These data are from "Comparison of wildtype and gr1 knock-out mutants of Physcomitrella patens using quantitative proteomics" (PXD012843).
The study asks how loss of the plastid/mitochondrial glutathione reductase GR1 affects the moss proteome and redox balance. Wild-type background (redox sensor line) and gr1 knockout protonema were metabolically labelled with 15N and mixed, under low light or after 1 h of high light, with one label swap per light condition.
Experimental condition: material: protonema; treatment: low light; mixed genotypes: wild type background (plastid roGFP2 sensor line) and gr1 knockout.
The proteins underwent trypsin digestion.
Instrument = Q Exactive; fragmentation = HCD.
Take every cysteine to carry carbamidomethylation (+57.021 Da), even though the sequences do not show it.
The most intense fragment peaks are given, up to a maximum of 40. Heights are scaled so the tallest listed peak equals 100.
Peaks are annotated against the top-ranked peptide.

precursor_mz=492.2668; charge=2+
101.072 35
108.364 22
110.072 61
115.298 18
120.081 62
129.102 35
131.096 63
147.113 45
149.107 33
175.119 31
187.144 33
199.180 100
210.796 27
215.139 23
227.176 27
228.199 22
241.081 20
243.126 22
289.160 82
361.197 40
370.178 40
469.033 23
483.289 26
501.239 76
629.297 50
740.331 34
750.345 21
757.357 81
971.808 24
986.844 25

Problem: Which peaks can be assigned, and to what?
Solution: 175.12 (y1) | 289.16 (y2) | 501.24 (y4) | 629.30 (y5) | 757.36 (y6) | 227.18 (b2) | 483.29 (b4) | 740.33 (y6-NH3) | 370.18 (y6-H2O(2+)) | 199.18 (a2) | 101.07 (imm Q)

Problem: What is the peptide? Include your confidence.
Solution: LLQQPDNR
ID confidence: confident

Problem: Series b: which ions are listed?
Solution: b2 and b4.

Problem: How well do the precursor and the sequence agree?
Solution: Theoretical m/z = 492.2671, thus error = -0.6 ppm.